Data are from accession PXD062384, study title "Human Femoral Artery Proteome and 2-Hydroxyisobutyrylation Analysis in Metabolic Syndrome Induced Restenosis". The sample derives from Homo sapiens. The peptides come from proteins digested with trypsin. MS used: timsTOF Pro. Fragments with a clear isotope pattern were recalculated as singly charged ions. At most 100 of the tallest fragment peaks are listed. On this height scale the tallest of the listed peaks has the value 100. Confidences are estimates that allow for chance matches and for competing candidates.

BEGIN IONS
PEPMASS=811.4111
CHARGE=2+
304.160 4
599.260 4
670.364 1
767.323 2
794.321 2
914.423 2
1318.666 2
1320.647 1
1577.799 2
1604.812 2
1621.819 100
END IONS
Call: GATLALTQVTPQDER with a sodium ion in place of a proton (+21.982 Da) (unlocalised)
Assignment confidence: very low, 35%
Fragment assignments:
304.160: y2
767.323: y6
1318.666: b13
1621.819: precursor